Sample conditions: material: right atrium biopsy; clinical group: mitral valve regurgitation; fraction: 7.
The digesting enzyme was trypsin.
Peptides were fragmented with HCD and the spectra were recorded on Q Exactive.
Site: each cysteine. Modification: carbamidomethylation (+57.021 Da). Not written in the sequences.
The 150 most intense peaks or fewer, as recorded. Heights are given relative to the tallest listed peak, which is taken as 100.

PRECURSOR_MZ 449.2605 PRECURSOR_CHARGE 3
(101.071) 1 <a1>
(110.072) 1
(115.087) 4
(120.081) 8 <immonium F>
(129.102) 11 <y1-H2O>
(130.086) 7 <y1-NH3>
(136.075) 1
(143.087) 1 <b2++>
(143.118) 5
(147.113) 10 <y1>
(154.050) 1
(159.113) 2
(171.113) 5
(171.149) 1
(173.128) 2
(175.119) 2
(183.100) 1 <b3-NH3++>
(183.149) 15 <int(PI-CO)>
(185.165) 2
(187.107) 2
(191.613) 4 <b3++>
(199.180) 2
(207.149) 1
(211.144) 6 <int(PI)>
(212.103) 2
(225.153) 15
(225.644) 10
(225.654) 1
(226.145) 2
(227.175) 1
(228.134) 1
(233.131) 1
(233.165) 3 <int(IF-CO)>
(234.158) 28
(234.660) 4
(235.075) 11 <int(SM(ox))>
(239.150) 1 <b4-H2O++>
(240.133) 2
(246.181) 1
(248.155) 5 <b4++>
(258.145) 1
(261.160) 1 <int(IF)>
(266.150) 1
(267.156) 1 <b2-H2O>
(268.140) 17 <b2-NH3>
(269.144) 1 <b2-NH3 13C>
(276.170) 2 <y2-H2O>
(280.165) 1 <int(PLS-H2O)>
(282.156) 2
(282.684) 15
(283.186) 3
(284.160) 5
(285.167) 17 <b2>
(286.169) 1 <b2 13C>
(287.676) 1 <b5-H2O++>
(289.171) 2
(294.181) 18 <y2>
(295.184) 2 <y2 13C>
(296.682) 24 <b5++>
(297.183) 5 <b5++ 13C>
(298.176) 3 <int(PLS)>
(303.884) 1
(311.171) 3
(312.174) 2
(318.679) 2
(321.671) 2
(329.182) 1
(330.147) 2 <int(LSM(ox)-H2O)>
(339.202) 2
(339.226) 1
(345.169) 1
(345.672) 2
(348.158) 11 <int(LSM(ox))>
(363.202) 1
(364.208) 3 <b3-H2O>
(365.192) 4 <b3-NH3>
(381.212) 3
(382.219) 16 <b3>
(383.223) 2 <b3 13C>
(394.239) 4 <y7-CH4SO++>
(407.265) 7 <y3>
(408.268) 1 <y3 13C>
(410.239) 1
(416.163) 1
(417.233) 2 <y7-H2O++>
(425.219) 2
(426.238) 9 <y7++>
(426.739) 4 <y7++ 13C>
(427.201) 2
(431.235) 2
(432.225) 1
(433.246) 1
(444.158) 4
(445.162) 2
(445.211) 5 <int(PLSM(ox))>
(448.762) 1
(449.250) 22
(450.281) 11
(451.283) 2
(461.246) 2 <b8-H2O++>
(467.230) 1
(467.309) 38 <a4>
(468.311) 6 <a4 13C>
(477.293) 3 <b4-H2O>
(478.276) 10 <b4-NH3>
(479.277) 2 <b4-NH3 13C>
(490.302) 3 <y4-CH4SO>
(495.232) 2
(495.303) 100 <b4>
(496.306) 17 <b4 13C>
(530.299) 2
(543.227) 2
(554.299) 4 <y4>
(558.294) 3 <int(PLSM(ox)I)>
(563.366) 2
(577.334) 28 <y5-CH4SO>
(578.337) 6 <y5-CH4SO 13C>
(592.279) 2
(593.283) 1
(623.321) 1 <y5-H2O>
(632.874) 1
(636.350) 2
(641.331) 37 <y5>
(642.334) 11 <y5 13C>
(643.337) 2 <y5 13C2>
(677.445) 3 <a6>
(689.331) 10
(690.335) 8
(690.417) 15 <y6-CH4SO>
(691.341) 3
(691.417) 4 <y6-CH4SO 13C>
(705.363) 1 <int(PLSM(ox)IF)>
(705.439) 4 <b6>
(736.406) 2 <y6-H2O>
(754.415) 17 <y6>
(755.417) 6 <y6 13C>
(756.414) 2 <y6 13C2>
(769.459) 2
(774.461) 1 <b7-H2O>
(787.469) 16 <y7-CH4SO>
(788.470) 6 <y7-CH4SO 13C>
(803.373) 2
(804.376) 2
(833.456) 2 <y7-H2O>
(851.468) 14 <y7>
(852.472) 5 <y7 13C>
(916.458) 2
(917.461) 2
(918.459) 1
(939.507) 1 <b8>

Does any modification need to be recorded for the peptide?
Yes; oxidation on M8.

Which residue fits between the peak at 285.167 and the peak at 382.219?
gap=97.052; residue=proline (P); residue mass=97.053

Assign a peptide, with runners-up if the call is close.
  QRPIPLSM(ox)IFK (prob. 99%)

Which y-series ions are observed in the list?
y1, y2, y3, y4, y5, y6 and y7.